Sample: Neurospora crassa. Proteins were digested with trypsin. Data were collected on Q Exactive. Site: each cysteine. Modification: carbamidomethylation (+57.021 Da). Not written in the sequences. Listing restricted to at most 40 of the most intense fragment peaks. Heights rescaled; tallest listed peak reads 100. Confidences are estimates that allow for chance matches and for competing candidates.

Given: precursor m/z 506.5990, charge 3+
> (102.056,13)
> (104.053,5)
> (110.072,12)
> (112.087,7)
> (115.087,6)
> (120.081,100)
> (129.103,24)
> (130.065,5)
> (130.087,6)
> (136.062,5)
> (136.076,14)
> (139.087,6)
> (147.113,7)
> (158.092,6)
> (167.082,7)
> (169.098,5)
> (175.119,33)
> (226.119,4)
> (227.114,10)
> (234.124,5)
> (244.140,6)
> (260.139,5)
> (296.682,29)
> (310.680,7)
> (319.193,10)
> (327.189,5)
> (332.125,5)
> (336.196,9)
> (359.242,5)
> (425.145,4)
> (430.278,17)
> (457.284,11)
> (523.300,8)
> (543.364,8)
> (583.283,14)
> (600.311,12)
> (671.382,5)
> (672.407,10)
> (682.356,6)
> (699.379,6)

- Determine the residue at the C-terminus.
  R, that is, arginine.

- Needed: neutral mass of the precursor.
  From (m/z − 1.00728) × 3 we get 1516.775 Da.

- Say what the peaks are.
  175.119 [y1 +R], 359.242 [y3 +AL], 430.278 [y4 +A], 543.364 [y5 +I], 672.407 [y6 +E], 244.140 [b2 +SR], 158.092 [y1-NH3], 227.114 [b2-NH3], 523.300 [b5-H3PO4], 310.680 [b6-H3PO4 2+], 102.056 [imm(E)], 112.087 [imm(R-NH3)]

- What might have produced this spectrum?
  SRPLS[Phospho]PQEIAALR
Certainty: very strong, 99%

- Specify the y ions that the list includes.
  y1, y3, y4, y5 and y6.